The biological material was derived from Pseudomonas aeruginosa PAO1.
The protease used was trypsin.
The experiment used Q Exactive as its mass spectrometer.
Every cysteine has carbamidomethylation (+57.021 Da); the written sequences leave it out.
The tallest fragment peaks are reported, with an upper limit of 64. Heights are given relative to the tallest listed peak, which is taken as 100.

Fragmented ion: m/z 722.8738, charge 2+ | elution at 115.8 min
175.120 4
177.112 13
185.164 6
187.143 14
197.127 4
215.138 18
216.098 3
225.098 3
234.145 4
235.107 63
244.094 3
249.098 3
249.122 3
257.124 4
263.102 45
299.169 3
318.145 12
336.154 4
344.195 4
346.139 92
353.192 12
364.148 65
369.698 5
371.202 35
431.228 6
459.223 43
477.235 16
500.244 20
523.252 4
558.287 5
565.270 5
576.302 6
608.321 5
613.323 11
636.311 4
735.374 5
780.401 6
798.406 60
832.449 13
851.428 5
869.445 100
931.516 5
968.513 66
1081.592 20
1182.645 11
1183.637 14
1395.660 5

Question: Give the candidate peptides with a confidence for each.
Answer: DFTLVAGQLEHSK (prob. 0.99)

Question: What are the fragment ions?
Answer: 234.145 [y2], 371.202 [y3], 500.244 [y4], 613.323 [y5], 798.406 [y7], 869.445 [y8], 968.513 [y9], 1081.592 [y10], 1182.645 [y11], 263.102 [b2], 364.148 [b3], 477.235 [b4], 576.302 [b5], 353.192 [y3-H2O], 780.401 [y7-H2O], 851.428 [y8-H2O], 346.139 [b3-H2O], 459.223 [b4-H2O], 558.287 [b5-H2O], 235.107 [a2], 336.154 [a3], 187.143 [TL-CO internal], 197.127 [TL-H2O internal], 215.138 [TL internal], 225.098 [HS internal], 249.122 [FT internal], 257.124 [AGQ internal], 299.169 [GQL internal]

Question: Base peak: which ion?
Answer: You are looking at y8 at m/z 869.445, which corresponds to the last 8 residues (AGQLEHSK), charge 1+.

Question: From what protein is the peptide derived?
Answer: Anaerobically-induced outer membrane porin OprE (oprE, G3XDA5), residues 178 to 190.

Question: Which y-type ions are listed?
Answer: y2, y3, y4, y5, y7, y8, y9, y10 and y11.